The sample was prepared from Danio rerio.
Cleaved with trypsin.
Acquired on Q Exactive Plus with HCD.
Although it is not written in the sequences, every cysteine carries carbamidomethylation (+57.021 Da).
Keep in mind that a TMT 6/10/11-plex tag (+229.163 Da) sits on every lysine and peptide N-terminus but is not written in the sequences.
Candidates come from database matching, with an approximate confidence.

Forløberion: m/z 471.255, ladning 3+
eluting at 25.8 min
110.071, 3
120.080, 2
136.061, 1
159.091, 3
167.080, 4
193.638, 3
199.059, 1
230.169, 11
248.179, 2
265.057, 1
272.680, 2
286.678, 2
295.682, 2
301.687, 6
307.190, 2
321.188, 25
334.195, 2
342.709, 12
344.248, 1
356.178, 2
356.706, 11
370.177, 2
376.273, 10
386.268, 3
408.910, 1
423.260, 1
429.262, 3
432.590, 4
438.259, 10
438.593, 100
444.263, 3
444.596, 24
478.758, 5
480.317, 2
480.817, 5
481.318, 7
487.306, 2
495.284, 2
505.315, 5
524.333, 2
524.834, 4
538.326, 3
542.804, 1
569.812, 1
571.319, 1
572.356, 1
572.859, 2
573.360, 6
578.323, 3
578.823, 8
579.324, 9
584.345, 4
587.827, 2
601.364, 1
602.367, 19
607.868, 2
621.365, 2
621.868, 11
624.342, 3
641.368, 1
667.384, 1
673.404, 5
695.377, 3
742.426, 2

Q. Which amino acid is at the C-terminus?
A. Lysine, i.e. K.

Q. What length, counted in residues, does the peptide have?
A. 7 residues long.

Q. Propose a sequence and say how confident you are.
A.
- RWS[Phospho]APEK [99%]

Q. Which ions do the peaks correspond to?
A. imm(W) = 159.091 | b1++ = 193.638 | whole tag = 230.169 | b2++ = 286.678 | y3++ = 301.687 | b3-H3PO4++ = 321.188 | b4-H3PO4++ = 356.706 | b3++ = 370.177 | y1 = 376.273 | b1 = 386.268 | prec-H3PO4+++ = 438.593 | y2-H2O = 487.306 | y2 = 505.315 | y3 = 602.367 | b3-H3PO4 = 641.368 | y4 = 673.404 | y5-H3PO4 = 742.426

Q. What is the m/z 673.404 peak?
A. Assignment for m/z 673.404: y4, i.e. the last 4 residues (APEK), charge 1+.

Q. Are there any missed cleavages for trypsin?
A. 1 left uncut: after R1.

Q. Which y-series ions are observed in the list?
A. y1, y2, y3 and y4.

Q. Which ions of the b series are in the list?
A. b1, b2 and b3.